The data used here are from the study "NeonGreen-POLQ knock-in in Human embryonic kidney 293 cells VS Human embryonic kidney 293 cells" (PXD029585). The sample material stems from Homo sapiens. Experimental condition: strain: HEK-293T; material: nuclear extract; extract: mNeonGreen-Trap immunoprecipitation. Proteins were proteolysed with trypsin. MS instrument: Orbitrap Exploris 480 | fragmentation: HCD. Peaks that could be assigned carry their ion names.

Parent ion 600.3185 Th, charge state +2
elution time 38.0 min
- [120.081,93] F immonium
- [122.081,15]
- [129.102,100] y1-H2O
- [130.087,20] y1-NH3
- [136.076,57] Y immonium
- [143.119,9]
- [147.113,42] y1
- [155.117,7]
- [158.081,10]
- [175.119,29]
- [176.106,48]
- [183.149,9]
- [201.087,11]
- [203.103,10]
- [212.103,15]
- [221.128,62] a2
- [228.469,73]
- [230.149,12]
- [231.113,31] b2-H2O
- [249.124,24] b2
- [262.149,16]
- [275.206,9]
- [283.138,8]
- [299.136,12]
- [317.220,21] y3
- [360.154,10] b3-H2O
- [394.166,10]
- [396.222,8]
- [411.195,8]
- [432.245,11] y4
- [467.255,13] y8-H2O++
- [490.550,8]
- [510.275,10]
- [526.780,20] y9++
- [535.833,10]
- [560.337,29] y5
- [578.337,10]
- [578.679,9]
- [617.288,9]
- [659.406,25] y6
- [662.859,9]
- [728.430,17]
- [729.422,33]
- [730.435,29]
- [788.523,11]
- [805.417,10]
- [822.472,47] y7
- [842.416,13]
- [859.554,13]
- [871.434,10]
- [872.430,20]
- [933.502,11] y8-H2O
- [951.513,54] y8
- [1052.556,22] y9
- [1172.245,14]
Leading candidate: FTEYVKDGLK, probability 99%
Modifications: none | Calculated mass: 1198.6234 Da | Precursor error: -0.8 ppm | Intensity explained: 56% | Bonds covered: 8 of 9 | Taxon: Homo sapiens | Order not fixed by the main ion series: G8-L9